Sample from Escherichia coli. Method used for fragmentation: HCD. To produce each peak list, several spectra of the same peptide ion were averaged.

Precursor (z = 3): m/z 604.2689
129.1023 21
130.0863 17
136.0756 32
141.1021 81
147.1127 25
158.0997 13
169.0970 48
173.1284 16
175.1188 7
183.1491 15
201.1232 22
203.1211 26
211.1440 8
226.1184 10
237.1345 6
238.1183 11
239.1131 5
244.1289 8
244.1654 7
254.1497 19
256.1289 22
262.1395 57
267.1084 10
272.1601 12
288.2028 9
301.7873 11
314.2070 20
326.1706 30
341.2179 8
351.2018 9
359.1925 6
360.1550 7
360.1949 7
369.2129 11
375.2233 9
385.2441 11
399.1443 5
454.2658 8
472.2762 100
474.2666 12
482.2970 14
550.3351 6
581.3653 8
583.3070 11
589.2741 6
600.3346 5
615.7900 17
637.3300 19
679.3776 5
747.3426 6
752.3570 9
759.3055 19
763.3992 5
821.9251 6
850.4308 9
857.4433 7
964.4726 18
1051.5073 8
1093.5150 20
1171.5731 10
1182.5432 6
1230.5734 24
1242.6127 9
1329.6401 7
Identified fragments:
| m/z | ion |
|---|---|
| 175.1188 | y1 +R |
| 288.2028 | y2 +L |
| 474.2666 | y4 +GE |
| 637.3300 | y5 +Y |
| 752.3570 | y6 +D |
| 1051.5073 | y9 +ADL |
| 1182.5432 | y10 +M |
| 203.1211 | a2 |
| 136.0756 | Y immonium |
Ranking:
1. MVC[Carbamidomethyl]THMADLDYGELR	90%
Modified residues: carbamidomethylation on C3; Formula: C75H119N21O25S3; Theoretical neutral mass: 1809.7848 Da; Share of listed intensity explained: 13%; Protein: Probable ATP-binding protein YbiT (ybiT, P0A9U3); Protein positions: 217-231; Taxon: Escherichia coli; Residues whose order the peaks leave open: M1-H5, A7-L9, G12-E13